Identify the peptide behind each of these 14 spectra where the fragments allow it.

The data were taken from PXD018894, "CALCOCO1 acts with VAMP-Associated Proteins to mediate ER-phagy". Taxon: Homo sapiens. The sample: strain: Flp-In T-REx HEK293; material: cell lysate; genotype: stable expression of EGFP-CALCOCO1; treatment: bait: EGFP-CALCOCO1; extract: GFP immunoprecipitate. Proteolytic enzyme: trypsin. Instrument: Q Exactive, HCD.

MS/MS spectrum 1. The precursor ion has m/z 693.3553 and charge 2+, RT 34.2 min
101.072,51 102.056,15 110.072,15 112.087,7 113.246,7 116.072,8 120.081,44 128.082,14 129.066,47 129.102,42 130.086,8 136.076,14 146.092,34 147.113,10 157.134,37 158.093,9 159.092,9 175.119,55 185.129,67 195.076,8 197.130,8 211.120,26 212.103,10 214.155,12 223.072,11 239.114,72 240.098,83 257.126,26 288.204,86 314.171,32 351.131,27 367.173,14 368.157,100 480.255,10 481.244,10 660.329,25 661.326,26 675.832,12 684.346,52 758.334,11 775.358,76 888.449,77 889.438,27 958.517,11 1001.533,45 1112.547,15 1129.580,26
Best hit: QQQLLNEEN[+0.9840]LR (90%) / QQQLLN[+0.9840]EENLR (10%)
Same sequence; the site is what is uncertain.
Elemental formula: C57H96N18O22; Bond coverage: 7 of 10; Order not shown by the fragments: E7-N9
Fragment assignments, assuming the first: a1 (101.072), imm. E (102.056), imm. R-NH3 (112.087), y1-NH3 (158.093), y1 (175.119), b2-H2O (239.114), b2-NH3 (240.098), b2 (257.126), y2 (288.204), b3-H2O (367.173), b3-NH3 (368.157), b4-H2O (480.255), b4-NH3 (481.244), y5 (661.326), parent-H2O++ (684.346), y6-NH3 (758.334), y6 (775.358), y7 (888.449), y8 (1001.533), y9-NH3 (1112.547), y9 (1129.580)

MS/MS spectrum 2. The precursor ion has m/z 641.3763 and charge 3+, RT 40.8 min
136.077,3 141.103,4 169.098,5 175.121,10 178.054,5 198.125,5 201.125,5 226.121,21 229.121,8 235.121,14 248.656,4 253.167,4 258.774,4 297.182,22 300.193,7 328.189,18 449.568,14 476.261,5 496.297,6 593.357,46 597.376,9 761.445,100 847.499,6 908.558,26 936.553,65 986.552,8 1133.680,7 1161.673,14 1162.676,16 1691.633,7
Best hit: [+27.9949]-SIVIRPLEPQPAPHLAR (65%) / S[+27.9949]IVIRPLEPQPAPHLAR (20%)
Same sequence; the site is what is uncertain.
Fragment assignments, assuming the first: internal PA-CO (141.103), internal PA (169.098), y1 (175.121), internal PQ-CO (198.125), a2 (201.125), internal PQ (226.121), b2 (229.121), internal PH (235.121), y4++ (248.656), y5++ (297.182), a3 (300.193), b3 (328.189), y4 (496.297), y5 (593.357), b5 (597.376), y7 (761.445), y15++ (847.499), a8 (908.558), b8 (936.553), y9 (986.552), a10 (1133.680), b10 (1161.673), b10 M+1 (1162.676)

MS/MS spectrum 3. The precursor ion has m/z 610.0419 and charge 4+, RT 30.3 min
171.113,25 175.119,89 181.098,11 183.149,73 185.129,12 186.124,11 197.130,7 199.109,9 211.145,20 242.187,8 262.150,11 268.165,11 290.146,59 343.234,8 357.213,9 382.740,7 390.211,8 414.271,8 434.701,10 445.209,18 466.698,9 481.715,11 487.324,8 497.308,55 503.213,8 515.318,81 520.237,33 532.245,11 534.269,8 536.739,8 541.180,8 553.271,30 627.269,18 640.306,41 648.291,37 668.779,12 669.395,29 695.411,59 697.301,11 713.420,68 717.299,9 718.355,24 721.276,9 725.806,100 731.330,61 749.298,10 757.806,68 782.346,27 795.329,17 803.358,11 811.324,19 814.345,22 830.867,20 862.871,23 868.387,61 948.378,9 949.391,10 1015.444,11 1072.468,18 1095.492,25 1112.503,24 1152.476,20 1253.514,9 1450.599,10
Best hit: KLTATPTPLGGM[+15.9949]TGFHM[+31.9898]QTEDR (90%)
Elemental formula: C102H165N29O36S2; Bond coverage: 15 of 21; Order not shown by the fragments: K1-L2, P6-T7, G10-M12, G14-F15, T19-E20
Fragment assignments: internal LG (171.113), y1 (175.119), internal TP-H2O (181.098), internal PL-CO (183.149), internal TP (199.109), internal PL (211.145), b2 (242.187), internal PLG (268.165), y2 (290.146), b3 (343.234), b7++ (357.213), b4 (414.271), a5 (487.324), b5-H2O (497.308), y4-NH3 (503.213), b5 (515.318), y4 (520.237), y10++ (627.269), y5 (648.291), b7-H2O (695.411), b7 (713.420), y13-CH4SO++ (725.806), y13-NH3++ (749.298), y13++ (757.806), y14-CH4SO++ (782.346), y6 (811.324), y14++ (814.345), y15-CH4SO++ (830.867), y15++ (862.871), y7 (948.378), y9 (1152.476), y10 (1253.514), y13-CH4SO (1450.599)

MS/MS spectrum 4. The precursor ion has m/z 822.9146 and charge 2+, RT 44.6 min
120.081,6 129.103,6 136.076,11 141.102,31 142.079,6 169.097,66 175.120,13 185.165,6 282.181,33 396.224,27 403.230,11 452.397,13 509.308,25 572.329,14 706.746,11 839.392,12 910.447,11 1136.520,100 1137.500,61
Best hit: [+26.0157]-AALNLPEAASYDEVR (85%)
Bond coverage: 7 of 14; Order not shown by the fragments: A1-A2, P6-A8, A9-D12, E13-V14
Fragment assignments: imm. Y (136.076), a2 (141.102), b2 (169.097), y1 (175.120), b3 (282.181), b4 (396.224), y3 (403.230), b5 (509.308), y7 (839.392), y10 (1136.520)

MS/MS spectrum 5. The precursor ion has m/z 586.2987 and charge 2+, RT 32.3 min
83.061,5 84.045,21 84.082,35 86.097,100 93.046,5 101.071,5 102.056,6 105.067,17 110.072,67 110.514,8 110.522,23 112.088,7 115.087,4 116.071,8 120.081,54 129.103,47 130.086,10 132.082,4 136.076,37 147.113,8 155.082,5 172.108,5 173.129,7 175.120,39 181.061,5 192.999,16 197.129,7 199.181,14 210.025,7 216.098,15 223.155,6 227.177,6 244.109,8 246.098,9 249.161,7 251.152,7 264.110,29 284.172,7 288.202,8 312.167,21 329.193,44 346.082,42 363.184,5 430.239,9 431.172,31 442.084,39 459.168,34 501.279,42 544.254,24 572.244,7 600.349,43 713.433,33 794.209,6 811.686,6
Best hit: GC[+47.9847]HLLVATPGR (85%)
Elemental formula: C48H82N16O16S; Bond coverage: 7 of 10; Order not shown by the fragments: G1-H3, P9-G10
Fragment assignments: imm. L/I (86.097), imm. H (110.072), imm. R-NH3 (112.088), internal PG (155.082), y1 (175.120), internal LL-CO (199.181), internal HL-CO (223.155), internal LL (227.177), internal HL (251.152), y3-NH3 (312.167), y3 (329.193), b3 (346.082), y4 (430.239), a4 (431.172), b4 (459.168), y5 (501.279), a5 (544.254), b5 (572.244), y6 (600.349), y7 (713.433)

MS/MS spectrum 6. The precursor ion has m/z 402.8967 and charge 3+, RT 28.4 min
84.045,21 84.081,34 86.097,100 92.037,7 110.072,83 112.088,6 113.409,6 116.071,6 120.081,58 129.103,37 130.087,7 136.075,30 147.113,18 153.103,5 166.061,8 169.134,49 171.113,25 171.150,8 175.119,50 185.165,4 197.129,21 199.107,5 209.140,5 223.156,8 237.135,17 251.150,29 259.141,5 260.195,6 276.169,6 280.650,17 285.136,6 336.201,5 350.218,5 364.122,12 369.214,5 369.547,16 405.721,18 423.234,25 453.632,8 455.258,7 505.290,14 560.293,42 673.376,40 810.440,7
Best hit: TPVVHLHFTR (99%)
Elemental formula: C56H87N17O13; Bond coverage: 9 of 9; Peptide ends: one end was not made by the enzyme; Order not shown by the fragments: none
Fragment assignments: imm. L/I (86.097), imm. H (110.072), imm. R-NH3 (112.088), imm. F (120.081), internal PV-CO (169.134), a2 (171.113), y1 (175.119), internal PV (197.129), b2 (199.107), internal VH-CO (209.140), internal HL-CO (223.156), internal VH (237.135), internal HL (251.150), y2-NH3 (259.141), y2 (276.169), y4++ (280.650), internal HF (285.136), internal VVH (336.201), internal VHL (350.218), y9+++ (369.214), y6++ (405.721), y3 (423.234), y7++ (455.258), y4 (560.293), y5 (673.376), y6 (810.440)

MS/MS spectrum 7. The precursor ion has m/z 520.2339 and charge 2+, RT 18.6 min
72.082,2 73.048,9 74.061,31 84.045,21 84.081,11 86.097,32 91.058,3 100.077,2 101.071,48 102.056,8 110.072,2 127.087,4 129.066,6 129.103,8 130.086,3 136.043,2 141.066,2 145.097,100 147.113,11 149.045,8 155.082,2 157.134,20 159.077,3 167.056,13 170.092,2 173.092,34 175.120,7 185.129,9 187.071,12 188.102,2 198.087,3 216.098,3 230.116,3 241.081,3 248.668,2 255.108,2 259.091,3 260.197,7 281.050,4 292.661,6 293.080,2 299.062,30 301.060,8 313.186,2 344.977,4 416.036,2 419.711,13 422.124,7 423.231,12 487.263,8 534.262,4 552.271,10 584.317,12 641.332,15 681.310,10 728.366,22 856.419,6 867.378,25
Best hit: TAGEEEM[+31.9898]IK (90%)
Elemental formula: C41H70N10O19S; Bond coverage: 7 of 8; Order not shown by the fragments: T1-A2
Fragment assignments: a1 (74.061), imm. E-H2O (84.045), imm. K-NH3 (84.081), imm. L/I (86.097), internal AG-CO (101.071), imm. E (102.056), internal AG (129.066), y1-H2O (129.103), y1-NH3 (130.086), a2 (145.097), y1 (147.113), b2-H2O (155.082), internal GE-CO (159.077), b2 (173.092), internal GE (187.071), b3 (230.116), internal EE-H2O (241.081), internal EE (259.091), y2 (260.197), internal EM[+31.9898] (293.080), internal EEM[+31.9898] (422.124), y3 (423.231), y4-H2O (534.262), y4 (552.271), y5 (681.310), y7 (867.378)

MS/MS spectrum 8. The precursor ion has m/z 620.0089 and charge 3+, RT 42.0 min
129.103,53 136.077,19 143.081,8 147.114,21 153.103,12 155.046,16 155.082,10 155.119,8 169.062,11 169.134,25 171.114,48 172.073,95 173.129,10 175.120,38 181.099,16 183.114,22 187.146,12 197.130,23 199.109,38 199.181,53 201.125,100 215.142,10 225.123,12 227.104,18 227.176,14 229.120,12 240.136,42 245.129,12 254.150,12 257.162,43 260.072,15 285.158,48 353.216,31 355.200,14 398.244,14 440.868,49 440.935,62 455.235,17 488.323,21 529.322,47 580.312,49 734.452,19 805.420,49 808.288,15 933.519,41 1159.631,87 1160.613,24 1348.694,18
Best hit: GNIIISTPEKW[+15.9949]DILSR (75%)
Fragment assignments: b2-NH3 (155.046), b2 (172.073), y1 (175.120), y2-NH3 (245.129), a3 (257.162), b3 (285.158), internal PEK (355.200), b4 (398.244), y4 (488.323), y9++ (580.312), y6 (805.420), y7 (933.519), y9 (1159.631)

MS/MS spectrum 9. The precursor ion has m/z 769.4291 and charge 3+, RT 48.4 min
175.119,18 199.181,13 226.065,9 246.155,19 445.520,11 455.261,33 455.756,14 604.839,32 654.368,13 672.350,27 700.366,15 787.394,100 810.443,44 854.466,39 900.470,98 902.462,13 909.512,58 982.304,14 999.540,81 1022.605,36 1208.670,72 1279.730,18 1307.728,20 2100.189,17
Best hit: LLSRPQDVLEGVVLSPS[+27.9949]LEAR (80%)
Fragment assignments: y1 (175.119), a2 (199.181), y2 (246.155), b8++ (455.261), b11++ (604.839), b12++ (654.368), y6 (700.366), y7 (787.394), b7 (810.443), y8 (900.470), b8 (909.512), y9 (999.540), b9 (1022.605), b11 (1208.670), a12 (1279.730), b12 (1307.728)

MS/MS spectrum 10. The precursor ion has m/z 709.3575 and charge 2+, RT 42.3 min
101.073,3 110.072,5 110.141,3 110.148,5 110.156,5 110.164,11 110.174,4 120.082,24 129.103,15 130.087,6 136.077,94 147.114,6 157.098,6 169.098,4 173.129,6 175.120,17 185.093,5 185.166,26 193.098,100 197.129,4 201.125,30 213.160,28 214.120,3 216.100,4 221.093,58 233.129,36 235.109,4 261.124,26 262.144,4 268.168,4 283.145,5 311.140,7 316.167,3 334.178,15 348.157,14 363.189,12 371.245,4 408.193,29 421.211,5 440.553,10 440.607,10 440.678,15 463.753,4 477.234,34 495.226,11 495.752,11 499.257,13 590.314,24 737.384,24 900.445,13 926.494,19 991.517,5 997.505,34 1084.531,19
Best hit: GYISPYFINTS[+27.9949]K (85%)
Elemental formula: C67H96N14O20; Bond coverage: 10 of 11; Order not shown by the fragments: G1-Y2
Fragment assignments: imm. F (120.082), y1-H2O (129.103), y1-NH3 (130.087), imm. Y (136.077), y1 (147.114), internal SP-CO (157.098), internal IS-CO (173.129), internal SP (185.093), a2 (193.098), internal IS (201.125), internal NT (216.100), b2 (221.093), internal PY-CO (233.129), internal PY (261.124), y2 (262.144), internal YF-CO (283.145), internal YF (311.140), b3-H2O (316.167), b3 (334.178), internal SPY (348.157), y3 (363.189), internal PYF (408.193), b4 (421.211), y4 (477.234), internal SPYF (495.226), y8++ (499.257), y5 (590.314), y6 (737.384), y7 (900.445), y8 (997.505), y9 (1084.531)

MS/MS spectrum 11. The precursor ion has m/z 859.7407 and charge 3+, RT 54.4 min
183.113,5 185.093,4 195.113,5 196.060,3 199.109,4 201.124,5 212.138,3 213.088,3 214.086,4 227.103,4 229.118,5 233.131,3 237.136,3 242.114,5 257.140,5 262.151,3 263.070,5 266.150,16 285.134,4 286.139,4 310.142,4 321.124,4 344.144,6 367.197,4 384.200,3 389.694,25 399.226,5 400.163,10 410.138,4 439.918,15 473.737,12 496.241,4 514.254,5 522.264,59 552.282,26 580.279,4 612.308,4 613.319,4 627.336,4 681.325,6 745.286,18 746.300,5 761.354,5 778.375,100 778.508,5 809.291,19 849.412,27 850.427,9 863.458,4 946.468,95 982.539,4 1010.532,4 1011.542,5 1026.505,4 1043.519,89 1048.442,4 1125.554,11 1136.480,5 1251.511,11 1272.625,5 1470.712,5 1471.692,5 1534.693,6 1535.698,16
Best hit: LGIDDLVHFDFM[+15.9949]DPPAPETLM[+31.9898]R (85%)
Elemental formula: C114H173N27O37S2; Bond coverage: 13 of 21; Order not shown by the fragments: L1-D4, V7-H8, M12-D13, T19-R22
Fragment assignments: internal DP-CO (185.093), internal PP (195.113), internal PE-CO (199.109), internal ID-CO (201.124), internal DP (213.088), internal PE (227.103), internal ID (229.118), internal VH (237.136), internal HF-CO (257.140), internal M[+15.9949]D (263.070), internal PPA (266.150), internal HF (285.134), internal GID (286.139), internal DPP (310.142), y2-NH3 (321.124), internal IDD (344.144), y6++ (389.694), b4 (399.226), internal HFD (400.163), internal DFM[+15.9949] (410.138), y8++ (473.737), b5-H2O (496.241), b5 (514.254), y9++ (522.264), y4 (552.282), b6 (627.336), y5 (681.325), y6-NH3 (761.354), y6 (778.375), y7 (849.412), b8 (863.458), y8 (946.468), a9 (982.539), b9 (1010.532), b9 M+1 (1011.542), y9-NH3 (1026.505), y9 (1043.519), b10 (1125.554), b11 (1272.625), b13 (1534.693)

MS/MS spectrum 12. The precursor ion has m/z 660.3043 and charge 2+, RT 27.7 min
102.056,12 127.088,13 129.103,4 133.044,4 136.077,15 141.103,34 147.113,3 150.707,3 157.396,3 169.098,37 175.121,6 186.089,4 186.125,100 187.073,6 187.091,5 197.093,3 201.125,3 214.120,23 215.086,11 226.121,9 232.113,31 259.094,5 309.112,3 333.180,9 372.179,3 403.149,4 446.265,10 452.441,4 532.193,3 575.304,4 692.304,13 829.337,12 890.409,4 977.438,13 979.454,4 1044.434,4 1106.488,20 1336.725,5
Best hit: NVESGEEELAS[+27.9949]K (90%)
Elemental formula: C53H86N14O25; Bond coverage: 7 of 11; Order not shown by the fragments: N1-V2, G5-E7, A10-S11
Fragment assignments: imm. E (102.056), y1-H2O (129.103), y1 (147.113), a2 (186.125), internal GE (187.073), b2-NH3 (197.093), b2 (214.120), internal EE (259.094), y3 (333.180), internal EEL (372.179), internal ESGE (403.149), y4 (446.265), y5 (575.304), y8 (890.409), y9 (977.438), y10 (1106.488)

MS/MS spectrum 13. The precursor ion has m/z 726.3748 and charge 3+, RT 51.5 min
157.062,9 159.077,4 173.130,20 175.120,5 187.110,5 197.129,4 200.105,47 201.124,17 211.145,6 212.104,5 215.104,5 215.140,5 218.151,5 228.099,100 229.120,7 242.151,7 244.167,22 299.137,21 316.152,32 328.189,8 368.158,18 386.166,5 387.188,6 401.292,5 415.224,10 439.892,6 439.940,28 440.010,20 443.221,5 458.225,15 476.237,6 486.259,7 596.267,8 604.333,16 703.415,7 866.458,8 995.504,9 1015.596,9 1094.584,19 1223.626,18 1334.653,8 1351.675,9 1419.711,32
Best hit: [+27.9949]-AGAASLDVIQEVEYVKEEAK (90%)
Elemental formula: C95H153N23O35; Bond coverage: 13 of 19; Order not shown by the fragments: A1-G2, L6-I9, A19-K20
Fragment assignments: b2 (157.062), internal AS (159.077), internal DV-CO (187.110), a3 (200.105), y2-NH3 (201.124), internal DV (215.104), y2 (218.151), b3 (228.099), internal LD (229.120), internal IQ (242.151), b4 (299.137), internal SLD (316.152), internal LDV (328.189), b5-H2O (368.158), b5 (386.166), internal KEE (387.188), internal SLDV (415.224), y4-H2O (458.225), y4 (476.237), internal VKEE (486.259), b7-H2O (596.267), y5 (604.333), y6 (703.415), y7 (866.458), y8 (995.504), y9 (1094.584), y10 (1223.626), y11-NH3 (1334.653), y11 (1351.675)

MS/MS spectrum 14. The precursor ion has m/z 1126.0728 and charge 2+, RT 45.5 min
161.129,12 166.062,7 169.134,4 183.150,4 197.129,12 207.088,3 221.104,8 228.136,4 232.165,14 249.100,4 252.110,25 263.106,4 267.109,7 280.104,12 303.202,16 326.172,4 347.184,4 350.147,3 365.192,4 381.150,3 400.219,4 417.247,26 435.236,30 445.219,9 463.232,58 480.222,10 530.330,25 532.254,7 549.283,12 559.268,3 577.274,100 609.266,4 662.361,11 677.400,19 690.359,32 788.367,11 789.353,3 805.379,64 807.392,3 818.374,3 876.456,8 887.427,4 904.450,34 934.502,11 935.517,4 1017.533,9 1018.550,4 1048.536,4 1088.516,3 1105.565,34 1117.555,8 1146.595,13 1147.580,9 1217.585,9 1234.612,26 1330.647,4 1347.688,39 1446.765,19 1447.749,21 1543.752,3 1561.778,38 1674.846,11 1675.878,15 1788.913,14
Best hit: not identified